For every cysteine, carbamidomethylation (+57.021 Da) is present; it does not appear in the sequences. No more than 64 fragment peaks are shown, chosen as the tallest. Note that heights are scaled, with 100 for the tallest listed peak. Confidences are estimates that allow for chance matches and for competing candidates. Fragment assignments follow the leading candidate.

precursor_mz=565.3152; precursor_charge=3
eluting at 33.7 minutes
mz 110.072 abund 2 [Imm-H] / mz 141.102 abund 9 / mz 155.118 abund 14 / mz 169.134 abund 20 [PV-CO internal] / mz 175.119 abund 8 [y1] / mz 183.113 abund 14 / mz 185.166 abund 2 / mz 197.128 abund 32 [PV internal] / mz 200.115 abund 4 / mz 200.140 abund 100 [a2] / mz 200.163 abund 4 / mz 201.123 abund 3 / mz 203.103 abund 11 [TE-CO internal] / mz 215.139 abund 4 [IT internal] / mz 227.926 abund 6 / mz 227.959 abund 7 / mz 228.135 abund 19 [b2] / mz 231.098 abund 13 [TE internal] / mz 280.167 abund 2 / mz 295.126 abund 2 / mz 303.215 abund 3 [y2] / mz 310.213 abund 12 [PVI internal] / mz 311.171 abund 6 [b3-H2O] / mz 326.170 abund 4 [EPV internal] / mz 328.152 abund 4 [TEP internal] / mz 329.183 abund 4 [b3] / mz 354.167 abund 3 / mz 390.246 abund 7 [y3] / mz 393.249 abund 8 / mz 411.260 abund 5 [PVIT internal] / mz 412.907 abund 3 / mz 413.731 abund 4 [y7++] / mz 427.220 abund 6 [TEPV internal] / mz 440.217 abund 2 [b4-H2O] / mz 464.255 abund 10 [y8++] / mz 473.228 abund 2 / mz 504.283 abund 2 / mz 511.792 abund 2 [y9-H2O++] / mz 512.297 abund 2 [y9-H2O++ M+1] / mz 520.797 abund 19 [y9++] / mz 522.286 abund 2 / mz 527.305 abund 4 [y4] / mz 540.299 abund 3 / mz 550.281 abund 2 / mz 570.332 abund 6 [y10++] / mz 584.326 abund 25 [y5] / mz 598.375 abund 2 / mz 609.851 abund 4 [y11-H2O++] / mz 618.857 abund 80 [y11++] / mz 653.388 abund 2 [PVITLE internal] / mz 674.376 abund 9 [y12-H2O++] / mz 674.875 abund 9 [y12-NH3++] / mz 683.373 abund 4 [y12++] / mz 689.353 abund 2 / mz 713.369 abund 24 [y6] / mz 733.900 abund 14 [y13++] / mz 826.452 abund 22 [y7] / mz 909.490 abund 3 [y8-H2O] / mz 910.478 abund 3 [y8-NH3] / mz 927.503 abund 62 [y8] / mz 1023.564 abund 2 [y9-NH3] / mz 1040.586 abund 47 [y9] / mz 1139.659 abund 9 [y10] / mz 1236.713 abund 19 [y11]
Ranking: {"NITEPVITLEGHSKR": "99%"}
Precursor mass error: +4.7 ppm; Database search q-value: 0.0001; From protein: Coronin-6 (Coro6, Q920M5); Residues: 119-133; Protein's organism: Mus musculus; Neutral mass: 1692.924 Da

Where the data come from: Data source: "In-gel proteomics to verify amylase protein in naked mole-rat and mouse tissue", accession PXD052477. Organisms in this study: Mus musculus and Heterocephalus glaber. Recorded for this sample: extract: in-gel tryptic digest. Digestion protease: trypsin. Note that the data were acquired on Orbitrap Exploris 480 with HCD fragmentation.